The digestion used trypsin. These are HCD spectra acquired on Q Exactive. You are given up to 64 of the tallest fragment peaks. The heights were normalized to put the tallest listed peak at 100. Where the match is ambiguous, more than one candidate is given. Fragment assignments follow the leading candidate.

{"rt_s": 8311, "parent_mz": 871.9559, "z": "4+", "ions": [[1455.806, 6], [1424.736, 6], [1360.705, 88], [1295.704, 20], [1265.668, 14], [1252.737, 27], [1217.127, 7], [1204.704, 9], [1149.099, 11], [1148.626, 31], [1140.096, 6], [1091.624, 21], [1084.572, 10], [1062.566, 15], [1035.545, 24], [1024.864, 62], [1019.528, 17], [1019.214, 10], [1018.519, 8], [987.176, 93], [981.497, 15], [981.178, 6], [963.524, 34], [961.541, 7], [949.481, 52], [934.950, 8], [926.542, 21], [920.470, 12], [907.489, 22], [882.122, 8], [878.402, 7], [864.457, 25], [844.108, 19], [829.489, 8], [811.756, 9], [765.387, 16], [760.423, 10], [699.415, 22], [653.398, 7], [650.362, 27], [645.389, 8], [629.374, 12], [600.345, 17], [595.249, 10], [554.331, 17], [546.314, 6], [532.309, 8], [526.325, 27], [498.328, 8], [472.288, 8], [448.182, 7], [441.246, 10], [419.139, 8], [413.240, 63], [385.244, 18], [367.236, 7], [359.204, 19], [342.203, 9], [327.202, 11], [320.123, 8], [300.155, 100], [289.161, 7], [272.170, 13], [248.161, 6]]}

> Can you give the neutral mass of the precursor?
The calculation (m/z − 1.00728) × 4 returns 3483.794 Da.

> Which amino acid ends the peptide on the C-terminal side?
Arginine, R.

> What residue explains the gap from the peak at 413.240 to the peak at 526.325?
For a gap of 113.085, the match is leucine or isoleucine (L/I), with residue mass 113.084.

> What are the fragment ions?
y3 +GGR = 289.161 | y6 +TFL = 650.362 | y7 +D = 765.387 | y8 +V = 864.457 | y9 +V = 963.524 | y10 +K = 1091.624 | y10++ = 546.314 | y11 +I = 1204.704 | y17++ = 961.541 | y19++ +MD = 1084.572 | y21++ +HQ = 1217.127 | y21+++ = 811.756 | y22++ +P = 1265.668 | y22+++ = 844.108 | y23+++ +N = 882.122 | y24+++ +D = 920.470 | y25+++ +S = 949.481 | y26+++ +I = 987.176 | y27+++ +I = 1024.864 | y28+++ +L = 1062.566 | b3 +ADL = 300.155 | b4 +L = 413.240 | b5 +I = 526.325 | b24++ = 1360.705 | b24+++ = 907.489 | y20-NH3++ = 1140.096 | b10-NH3 = 1035.545 | a4 = 385.244 | a5 = 498.328 | int. DLL = 342.203

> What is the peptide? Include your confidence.
ADLLIISDNPHQMDAFKLEEIKVVDTFLGGR - high, 99%

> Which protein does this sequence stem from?
Amidohydrolase 3 domain-containing protein (NEMVEDRAFT_v1g202708, A7RVE1), residues 521 to 551 (not unique: other genes encoding it, 2).

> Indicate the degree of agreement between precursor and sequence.
Calculation gives m/z 871.9591, hence an error of -3.6 ppm.

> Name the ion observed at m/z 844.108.
m/z: 844.108 | Ion: y22+++ | Description: the last 22 residues (PHQMDAFKLEEIKVVDTFLGGR), charge 3+